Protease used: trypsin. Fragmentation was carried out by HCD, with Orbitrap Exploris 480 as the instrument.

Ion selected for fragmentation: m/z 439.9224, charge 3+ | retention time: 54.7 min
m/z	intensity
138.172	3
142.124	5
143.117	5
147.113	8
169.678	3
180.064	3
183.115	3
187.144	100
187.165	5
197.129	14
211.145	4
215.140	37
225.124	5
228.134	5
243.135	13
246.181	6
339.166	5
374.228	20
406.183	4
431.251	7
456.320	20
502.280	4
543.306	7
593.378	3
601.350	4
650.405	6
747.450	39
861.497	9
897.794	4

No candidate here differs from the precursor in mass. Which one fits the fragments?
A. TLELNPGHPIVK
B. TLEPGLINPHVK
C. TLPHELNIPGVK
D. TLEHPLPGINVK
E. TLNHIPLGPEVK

Choice A (TLELNPGHPIVK). The b and y ion matches total 10 for A, 3 for B, 3 for C, 3 for D and 3 for E.

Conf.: very strong, 99%
What each peak is: 147.113 y1, 246.181 y2, 456.320 y4, 593.378 y5, 650.405 y6, 747.450 y7, 374.228 y7²⁺, 861.497 y8, 431.251 y8²⁺, 215.140 b2, 543.306 y10-H2O²⁺, 197.129 b2-H2O, 187.144 a2, 211.145 PI internal, 225.124 LE-H2O internal, 228.134 LN internal, 243.135 LE internal, 406.183 NPGH internal, 502.280 PGHPI internal, 601.350 PGHPIV internal